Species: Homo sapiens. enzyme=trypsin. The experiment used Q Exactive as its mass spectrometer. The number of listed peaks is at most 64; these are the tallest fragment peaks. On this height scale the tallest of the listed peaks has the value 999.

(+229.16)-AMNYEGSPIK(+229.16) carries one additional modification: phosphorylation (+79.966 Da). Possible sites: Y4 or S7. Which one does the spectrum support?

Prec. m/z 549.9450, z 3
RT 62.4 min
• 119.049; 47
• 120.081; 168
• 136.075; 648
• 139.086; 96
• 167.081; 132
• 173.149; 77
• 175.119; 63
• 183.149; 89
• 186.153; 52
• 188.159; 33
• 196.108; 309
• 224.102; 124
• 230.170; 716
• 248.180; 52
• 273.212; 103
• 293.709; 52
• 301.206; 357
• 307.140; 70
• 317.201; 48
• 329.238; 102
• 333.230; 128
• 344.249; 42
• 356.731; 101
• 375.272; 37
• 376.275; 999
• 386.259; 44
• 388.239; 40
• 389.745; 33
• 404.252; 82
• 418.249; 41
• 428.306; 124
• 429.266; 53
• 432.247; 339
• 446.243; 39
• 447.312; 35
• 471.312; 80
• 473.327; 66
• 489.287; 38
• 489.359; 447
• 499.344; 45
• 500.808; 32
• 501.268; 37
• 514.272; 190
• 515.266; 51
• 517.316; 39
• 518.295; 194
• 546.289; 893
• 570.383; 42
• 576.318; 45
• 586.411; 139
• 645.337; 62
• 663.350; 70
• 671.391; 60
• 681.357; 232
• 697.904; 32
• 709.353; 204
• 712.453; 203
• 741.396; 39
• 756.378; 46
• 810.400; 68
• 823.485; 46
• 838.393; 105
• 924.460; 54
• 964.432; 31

Compatible with b4 at 709.353 and b5 at 838.393: S7. Not compatible: Y4. The answer is S7, corresponding to (+229.16)-AMNYEGS(+79.97)PIK(+229.16).

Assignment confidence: 0.99
Assignments: Y immonium at 136.075, tag ion at 230.170, a1 at 273.212, y3^2 at 293.709, b1 at 301.206, y5-98^2 at 356.731, y1 at 376.275, a2 at 404.252, b2 at 432.247, y2 at 489.359, a3 at 518.295, b3 at 546.289, y3 at 586.411, a4 at 681.357, b4 at 709.353, y5-98 at 712.453, a5 at 810.400, b5 at 838.393, b7-98 at 964.432